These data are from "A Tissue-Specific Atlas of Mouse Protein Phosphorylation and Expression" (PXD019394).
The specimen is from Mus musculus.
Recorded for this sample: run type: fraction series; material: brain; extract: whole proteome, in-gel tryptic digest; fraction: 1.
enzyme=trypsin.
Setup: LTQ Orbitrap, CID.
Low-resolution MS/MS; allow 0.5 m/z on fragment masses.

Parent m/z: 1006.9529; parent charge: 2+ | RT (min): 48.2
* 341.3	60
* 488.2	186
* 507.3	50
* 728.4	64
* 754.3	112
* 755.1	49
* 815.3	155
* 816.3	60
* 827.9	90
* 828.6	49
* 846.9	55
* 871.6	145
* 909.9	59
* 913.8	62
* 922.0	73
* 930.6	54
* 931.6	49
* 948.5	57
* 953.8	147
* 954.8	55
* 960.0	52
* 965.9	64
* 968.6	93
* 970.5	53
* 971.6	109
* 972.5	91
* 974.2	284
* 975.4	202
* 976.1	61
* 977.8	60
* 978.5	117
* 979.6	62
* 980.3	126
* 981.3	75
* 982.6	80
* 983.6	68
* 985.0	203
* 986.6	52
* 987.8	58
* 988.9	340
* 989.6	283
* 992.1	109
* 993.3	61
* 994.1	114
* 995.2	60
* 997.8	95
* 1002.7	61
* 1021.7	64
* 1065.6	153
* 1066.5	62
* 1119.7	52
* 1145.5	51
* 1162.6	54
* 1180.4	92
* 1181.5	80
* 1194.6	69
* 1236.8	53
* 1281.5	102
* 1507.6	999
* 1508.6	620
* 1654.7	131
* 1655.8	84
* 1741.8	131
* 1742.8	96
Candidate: [Carbamidomethyl]-ITSFPESESYSYETSTK - fair
Neutral mass: 2011.891 Da
Peak annotations: 341.3 is b3-H2O; 488.2 is b4-H2O; 728.4 is y6; 754.3 is y13++; 815.3 is y7; 816.3 is y7 M+1; 827.9 is y14++; 871.6 is y15++; 922.0 is y16++; 930.6 is b8-H2O; 948.5 is b8; 978.5 is y8; 979.6 is y8 M+1; 997.8 is prec-H2O++; 1065.6 is y9; 1066.5 is y9 M+1; 1180.4 is b10-H2O; 1181.5 is b10-H2O M+1; 1194.6 is y10; 1281.5 is y11; 1507.6 is y13; 1508.6 is y13 M+1; 1654.7 is y14; 1655.8 is y14 M+1; 1741.8 is y15; 1742.8 is y15 M+1